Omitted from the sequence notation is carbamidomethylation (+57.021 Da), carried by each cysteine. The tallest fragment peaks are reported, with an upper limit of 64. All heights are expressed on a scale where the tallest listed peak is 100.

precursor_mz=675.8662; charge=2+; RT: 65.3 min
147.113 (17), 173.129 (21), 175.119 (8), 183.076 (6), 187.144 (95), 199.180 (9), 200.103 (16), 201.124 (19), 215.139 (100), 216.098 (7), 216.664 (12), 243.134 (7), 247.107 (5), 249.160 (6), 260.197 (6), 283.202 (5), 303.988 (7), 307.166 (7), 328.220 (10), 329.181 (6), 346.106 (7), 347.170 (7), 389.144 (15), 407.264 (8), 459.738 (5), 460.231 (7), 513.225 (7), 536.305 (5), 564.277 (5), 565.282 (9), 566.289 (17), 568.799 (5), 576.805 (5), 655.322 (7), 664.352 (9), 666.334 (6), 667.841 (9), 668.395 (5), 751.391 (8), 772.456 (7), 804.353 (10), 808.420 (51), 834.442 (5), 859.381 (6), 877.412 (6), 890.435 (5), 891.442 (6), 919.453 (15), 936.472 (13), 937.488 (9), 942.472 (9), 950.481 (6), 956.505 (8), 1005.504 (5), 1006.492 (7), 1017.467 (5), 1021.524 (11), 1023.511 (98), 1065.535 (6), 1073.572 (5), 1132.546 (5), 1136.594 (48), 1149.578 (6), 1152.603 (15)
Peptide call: TLISQGSQEFLK, 99%
Modified residues: none
Monoisotopic mass: 1349.7191 Da
Precursor error: -0.9 ppm
Bonds covered: 9 of 11
Peak identities:
147.113 17 y1
173.129 21 internal IS-28
175.119 8 ?
183.076 6 ?
187.144 95 a2
199.180 9 ?
200.103 16 ?
201.124 19 internal IS
215.139 100 b2
216.098 7 internal SQ
216.664 12 ?
243.134 7 ?
247.107 5 ?
249.160 6 ?
260.197 6 y2
283.202 5 ?
303.988 7 ?
307.166 7 ?
328.220 10 b3
329.181 6 internal ISQ
346.106 7 ?
347.170 7 ?
389.144 15 ?
407.264 8 y3
459.738 5 y8-18^2
460.231 7 y8-17^2
513.225 7 ?
536.305 5 y4
564.277 5 ?
565.282 9 ?
566.289 17 ?
568.799 5 y10^2
576.805 5 ?
655.322 7 ?
664.352 9 ?
666.334 6 ?
667.841 9 ?
668.395 5 ?
751.391 8 y6
772.456 7 ?
804.353 10 ?
808.420 51 y7
834.442 5 ?
859.381 6 ?
877.412 6 ?
890.435 5 ?
891.442 6 ?
919.453 15 y8-17
936.472 13 y8
937.488 9 ?
942.472 9 ?
950.481 6 ?
956.505 8 ?
1005.504 5 y9-18
1006.492 7 y9-17
1017.467 5 ?
1021.524 11 ?
1023.511 98 y9
1065.535 6 ?
1073.572 5 ?
1132.546 5 ?
1136.594 48 y10
1149.578 6 ?
1152.603 15 ?

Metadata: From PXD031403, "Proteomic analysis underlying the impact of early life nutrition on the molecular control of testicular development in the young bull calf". Species sampled: Bos taurus. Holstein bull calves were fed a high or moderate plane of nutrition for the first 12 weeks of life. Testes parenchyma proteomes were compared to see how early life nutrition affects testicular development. Conditions of this sample: material: testes parenchyma. Digestion protease: trypsin. The instrument in this experiment was Q Exactive; ions were fragmented by HCD.